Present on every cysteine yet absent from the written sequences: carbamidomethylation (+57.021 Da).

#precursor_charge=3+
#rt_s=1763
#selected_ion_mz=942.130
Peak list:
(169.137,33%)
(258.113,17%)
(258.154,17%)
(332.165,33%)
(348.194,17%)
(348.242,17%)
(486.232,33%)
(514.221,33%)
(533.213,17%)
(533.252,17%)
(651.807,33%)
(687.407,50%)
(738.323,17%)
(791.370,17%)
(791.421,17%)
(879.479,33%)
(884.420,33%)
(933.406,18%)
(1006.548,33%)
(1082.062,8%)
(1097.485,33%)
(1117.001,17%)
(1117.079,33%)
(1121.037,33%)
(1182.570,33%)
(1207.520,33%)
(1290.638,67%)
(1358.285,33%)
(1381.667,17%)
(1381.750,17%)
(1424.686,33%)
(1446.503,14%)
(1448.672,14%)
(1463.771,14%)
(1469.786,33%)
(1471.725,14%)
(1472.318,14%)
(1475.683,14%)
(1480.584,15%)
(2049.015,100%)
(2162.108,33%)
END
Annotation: 687.407 is y7, 1469.786 is y14, 2049.015 is y19, 2162.108 is y20 +L, 1117.079 is y21++ +A, 1290.638 is y24++ +SME, 332.165 is b3 +LMS, 791.421 is y15-NH3++, 348.194 is internal-ALY
Potential peptides:
  LMSMEALYEGTEPTLRDAEPGVSISK (90%)
PTMs: none
Monoisotopic mass: 2823.3670 Da
Observed mass: 2823.368 Da

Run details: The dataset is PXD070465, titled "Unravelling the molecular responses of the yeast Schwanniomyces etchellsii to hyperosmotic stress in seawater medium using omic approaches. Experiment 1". Sample conditions: organism: Schwanniomyces etchellsii; strain: CECT 11406; material: yeast cells. The digestion used trypsin. Instrument of acquisition: TripleTOF 6600+.